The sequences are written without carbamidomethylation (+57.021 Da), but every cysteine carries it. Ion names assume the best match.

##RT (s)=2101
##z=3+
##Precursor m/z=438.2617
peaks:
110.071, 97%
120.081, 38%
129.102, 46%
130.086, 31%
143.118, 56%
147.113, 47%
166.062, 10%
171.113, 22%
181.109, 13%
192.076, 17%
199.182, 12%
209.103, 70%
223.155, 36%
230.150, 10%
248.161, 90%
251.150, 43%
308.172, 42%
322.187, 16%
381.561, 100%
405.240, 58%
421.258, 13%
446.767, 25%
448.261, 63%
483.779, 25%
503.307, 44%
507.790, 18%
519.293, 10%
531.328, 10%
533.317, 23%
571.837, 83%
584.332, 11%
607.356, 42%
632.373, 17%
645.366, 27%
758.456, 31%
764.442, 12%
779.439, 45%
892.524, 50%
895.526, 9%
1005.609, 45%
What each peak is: {"y1": 147.113, "y2": 248.161, "y4": 519.293, "y5": 632.373, "y6": 779.439, "y7": 892.524, "y7^2": 446.767, "y8": 1005.609, "y8^2": 503.307, "y9^2": 571.837, "y9^3": 381.561, "y10^2": 607.356, "y10^3": 405.240, "b2": 171.113, "b3": 308.172, "b4": 421.258, "b9^2": 533.317, "y1-H2O": 129.102, "y1-NH3": 130.086, "y2-H2O": 230.150, "a2": 143.118, "internal AH-CO": 181.109, "internal AH": 209.103, "internal HL-CO": 223.155, "internal HL": 251.150, "internal AHL": 322.187, "immonium H": 110.071, "immonium F": 120.081}
Best match: VAHLLFLRDTK (almost certain)
Modified residues: none | Chemical formula: C61H101N17O15 | Precursor mass error: -2.3 ppm | Share of listed intensity explained: 83% | Precursor neutral mass: 1311.763 Da | Order not shown by the fragments: R8-D9

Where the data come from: Species of origin: Homo sapiens. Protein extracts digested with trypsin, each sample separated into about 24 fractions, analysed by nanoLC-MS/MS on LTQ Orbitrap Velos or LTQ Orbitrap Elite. The technique used to fragment the peptides was HCD.